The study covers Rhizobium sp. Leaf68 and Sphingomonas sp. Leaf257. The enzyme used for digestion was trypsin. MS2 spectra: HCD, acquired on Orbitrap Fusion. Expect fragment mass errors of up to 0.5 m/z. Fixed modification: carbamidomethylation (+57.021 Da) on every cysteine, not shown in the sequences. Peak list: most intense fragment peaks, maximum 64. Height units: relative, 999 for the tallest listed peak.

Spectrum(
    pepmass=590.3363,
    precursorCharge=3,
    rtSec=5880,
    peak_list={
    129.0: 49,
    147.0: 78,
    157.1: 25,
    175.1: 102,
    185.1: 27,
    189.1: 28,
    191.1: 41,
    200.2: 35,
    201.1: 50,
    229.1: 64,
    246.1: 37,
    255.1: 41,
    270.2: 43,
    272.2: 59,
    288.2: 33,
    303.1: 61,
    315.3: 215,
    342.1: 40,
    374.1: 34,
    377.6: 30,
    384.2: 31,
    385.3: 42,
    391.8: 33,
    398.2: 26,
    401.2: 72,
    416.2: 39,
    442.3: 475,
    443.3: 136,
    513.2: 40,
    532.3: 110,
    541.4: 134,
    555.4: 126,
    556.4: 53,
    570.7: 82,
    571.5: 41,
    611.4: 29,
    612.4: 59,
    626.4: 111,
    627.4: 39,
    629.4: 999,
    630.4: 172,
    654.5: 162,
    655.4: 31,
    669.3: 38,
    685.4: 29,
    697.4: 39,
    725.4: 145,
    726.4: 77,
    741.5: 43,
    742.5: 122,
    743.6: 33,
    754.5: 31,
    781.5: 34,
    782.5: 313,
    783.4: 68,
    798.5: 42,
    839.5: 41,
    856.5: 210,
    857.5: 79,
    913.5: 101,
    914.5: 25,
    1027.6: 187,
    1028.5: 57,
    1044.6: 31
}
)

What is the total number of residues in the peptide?
Its length is 16 residues.

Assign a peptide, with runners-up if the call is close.
GRVEVIAGMNLPMLIR
Chance of being right: 0.99
Competing matches: -

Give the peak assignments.
y1+ at 175.1, y2-H2O+ at 270.2, y2+ at 288.2, y5++ at 315.3, b8++ at 391.8, y3+ at 401.2, b4+ at 442.3, b4+ 13C at 443.3, y4+ at 532.3, b5+ at 541.4, y5-H2O+ at 611.4, y5-NH3+ at 612.4, a6+ at 626.4, y5+ at 629.4, y5+ 13C at 630.4, b6+ at 654.5, b6+ 13C at 655.4, b7+ at 725.4, b7+ 13C at 726.4, b14++ at 741.5, y6+ at 742.5, y6+ 13C at 743.6, b8+ at 782.5, b8+ 13C at 783.4, y7-NH3+ at 839.5, y7+ at 856.5, y7+ 13C at 857.5, b9+ at 913.5, b9+ 13C at 914.5, b10+ at 1027.6, b10+ 13C at 1028.5, y9+ at 1044.6

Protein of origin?
PTS fructose transporter subunit IIA (NS258_09735, A0A147J3A6, Sphingomonas sanguinis), residues 83 to 98 (other genes whose proteins hold it: 1).

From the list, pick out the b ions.
b4, b5, b6, b7, b8, b9, b10 and b14.